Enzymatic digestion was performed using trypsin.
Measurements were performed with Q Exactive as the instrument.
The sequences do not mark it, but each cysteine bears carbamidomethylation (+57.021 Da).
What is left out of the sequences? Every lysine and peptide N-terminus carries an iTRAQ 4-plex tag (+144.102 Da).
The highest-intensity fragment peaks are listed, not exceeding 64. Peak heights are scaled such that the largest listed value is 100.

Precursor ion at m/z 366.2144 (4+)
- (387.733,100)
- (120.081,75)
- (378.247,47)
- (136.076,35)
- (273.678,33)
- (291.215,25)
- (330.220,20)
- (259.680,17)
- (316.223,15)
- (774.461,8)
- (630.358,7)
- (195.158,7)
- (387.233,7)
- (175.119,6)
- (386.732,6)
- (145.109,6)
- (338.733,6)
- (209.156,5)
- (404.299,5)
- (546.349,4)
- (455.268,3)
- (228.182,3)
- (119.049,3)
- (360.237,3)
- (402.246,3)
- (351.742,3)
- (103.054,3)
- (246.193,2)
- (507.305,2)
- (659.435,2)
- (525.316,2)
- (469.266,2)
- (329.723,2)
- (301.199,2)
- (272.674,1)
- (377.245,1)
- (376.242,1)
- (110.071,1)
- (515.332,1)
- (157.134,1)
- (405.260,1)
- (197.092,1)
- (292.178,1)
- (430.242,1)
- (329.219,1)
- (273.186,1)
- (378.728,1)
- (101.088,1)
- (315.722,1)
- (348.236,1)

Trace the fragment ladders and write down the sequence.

The precursor sits at m/z 366.2144 with charge 4+, so the neutral mass is 1460.828 Da.

y ladder, read from the C-terminal end, beginning with water plus a proton (19.018):
y1 291.215: +272.197 = K(+144.10)
y2 378.247: +87.032 = S
y3 525.316: +147.069 = F
Subtracting the last y ion from MH+: 936.52 = a gap (residues unknown)

b-ion series, N-terminus onward, starting at 1.007 (a proton):
b2 546.349: +545.342 = maybe E + K(+144.10), after taking off the terminal +144.10; order not shown
b3 659.435: +113.086 = L/I
b4 774.461: +115.026 = D

Across the two ladders, b 774.461 to the complement of y 525.316: 163.07 = Y

Reading, N- to C-terminus: <gap 545.342>LDYFSK (unresolved stretches are given as masses). Read L as L or I.

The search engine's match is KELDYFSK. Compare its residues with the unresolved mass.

545.342 Da is (itraq4)-K(itraq4)E, whose residues add up to 545.342.
Whole peptide: calculated 1460.824 Da, measured 1460.828.

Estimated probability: 99%
Identified fragments: 120.081 is immonium F; 136.076 is immonium Y; 145.109 is intact tag; 209.156 is b1^2+; 273.678 is b2^2+; 291.215 is y1; 330.220 is b3^2+; 360.237 is y2-H2O; 378.247 is y2; 378.728 is b4-H2O^2+; 387.733 is b4^2+; 469.266 is b5^2+; 507.305 is y3-H2O; 525.316 is y3; 546.349 is b2; 659.435 is b3; 774.461 is b4